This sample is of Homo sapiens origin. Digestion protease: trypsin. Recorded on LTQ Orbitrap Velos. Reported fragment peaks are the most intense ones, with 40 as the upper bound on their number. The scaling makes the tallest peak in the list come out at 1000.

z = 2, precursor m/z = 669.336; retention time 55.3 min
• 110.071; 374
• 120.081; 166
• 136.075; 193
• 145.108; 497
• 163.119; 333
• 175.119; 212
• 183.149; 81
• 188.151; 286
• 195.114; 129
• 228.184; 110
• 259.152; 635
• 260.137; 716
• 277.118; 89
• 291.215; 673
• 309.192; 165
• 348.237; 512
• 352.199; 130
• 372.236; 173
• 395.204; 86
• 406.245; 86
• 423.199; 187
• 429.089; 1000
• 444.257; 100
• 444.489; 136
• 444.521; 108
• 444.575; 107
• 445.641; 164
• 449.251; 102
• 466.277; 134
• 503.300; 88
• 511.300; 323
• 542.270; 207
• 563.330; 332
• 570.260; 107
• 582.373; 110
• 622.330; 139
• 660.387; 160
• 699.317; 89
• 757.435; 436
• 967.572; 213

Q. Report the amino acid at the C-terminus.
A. Residue: lysine (K).

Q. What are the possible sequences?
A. [iTRAQ4plex]-DYFEQYGK[iTRAQ4plex]
How sure: 0.99

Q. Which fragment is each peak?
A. 291.215 is y1 | 348.237 is y2 | 511.300 is y3 | 260.137 is b1 | 423.199 is b2 | 699.317 is b4 | 622.330 is y4-NH3 | 395.204 is a2 | 542.270 is a3 | 120.081 is imm F | 136.075 is imm Y | 145.108 is intact tag